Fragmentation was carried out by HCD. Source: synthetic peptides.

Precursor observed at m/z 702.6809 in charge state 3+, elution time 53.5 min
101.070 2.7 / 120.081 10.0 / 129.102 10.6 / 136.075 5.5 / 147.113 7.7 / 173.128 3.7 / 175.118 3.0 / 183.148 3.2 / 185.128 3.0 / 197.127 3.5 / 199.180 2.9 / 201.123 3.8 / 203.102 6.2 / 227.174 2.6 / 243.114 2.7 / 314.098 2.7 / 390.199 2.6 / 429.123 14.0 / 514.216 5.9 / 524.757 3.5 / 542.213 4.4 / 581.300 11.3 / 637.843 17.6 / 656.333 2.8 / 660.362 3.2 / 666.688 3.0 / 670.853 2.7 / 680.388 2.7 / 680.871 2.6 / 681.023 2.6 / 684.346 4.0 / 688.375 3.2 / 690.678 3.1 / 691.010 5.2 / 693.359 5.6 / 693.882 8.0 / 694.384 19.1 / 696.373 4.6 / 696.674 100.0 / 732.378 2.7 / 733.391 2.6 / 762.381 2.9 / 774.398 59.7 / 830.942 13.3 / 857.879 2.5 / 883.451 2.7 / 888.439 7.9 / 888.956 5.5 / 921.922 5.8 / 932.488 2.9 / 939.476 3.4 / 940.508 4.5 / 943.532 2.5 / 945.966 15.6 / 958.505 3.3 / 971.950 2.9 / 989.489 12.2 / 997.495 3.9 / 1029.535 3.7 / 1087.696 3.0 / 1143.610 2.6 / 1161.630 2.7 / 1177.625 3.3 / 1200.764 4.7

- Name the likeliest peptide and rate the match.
  QSDDIC[+57.0215]LLLERMEEQVK
Estimated probability: 0.99

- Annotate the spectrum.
  y1 = 147.113; y8++ = 524.757; y9++ = 581.300; y10++ = 637.843; y11++ = 694.384; y12++ = 774.398; y13++ = 830.942; y15++ = 945.966; y16++ = 989.489; y1-H2O = 129.102; b3-NH3 = 314.098; b4-NH3 = 429.123; b5-NH3 = 542.213; b15-H2O++ = 921.922; b16-NH3++ = 971.950; a1 = 101.070; p-H2O+++ = 696.674; internal LL-CO = 199.180; internal LL = 227.174